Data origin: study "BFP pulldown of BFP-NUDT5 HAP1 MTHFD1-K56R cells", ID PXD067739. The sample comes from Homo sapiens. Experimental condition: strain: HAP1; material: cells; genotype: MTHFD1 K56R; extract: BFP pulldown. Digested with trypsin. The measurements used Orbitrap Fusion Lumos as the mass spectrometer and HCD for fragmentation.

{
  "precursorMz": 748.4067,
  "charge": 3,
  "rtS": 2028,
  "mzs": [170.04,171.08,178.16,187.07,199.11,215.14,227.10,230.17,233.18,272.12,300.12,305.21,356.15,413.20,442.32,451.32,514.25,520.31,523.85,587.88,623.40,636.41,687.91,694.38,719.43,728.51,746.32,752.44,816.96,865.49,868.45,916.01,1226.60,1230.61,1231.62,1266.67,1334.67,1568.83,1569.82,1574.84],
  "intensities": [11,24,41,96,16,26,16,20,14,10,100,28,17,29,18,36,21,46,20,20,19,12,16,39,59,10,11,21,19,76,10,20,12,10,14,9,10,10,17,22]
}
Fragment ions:
451.32	y1
442.32	y2(2+)
523.85	y3(2+)
587.88	y4(2+)
623.40	y5(2+)
687.91	y6(2+)
752.44	y7(2+)
816.96	y8(2+)
865.49	y9(2+)
916.01	y10(2+)
171.08	b2
300.12	b3
413.20	b4
514.25	b5
272.12	a3
187.07	internal GE
199.11	internal TP
215.14	internal LT
227.10	internal PE
356.15	internal PEE
305.21	cleaved tag
Ranking: {"(+42.01)-AGELTPEEEAQYK(+304.21)K(+304.21)": 0.99}
Modified residues: acetylation on the N-terminus, a TMTpro tag on K13 and a TMTpro tag on K14 | Theoretical neutral mass: 2242.1978 Da | Mass error: +0.2 ppm | Intensity explained: 63% | Bonds covered: 12 of 13 | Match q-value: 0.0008 | Protein: Calmodulin-like protein 5 (CALML5, Q9NZT1) | Position in protein: 2-15 | Organism: Homo sapiens | Order taken from the database: A1-G2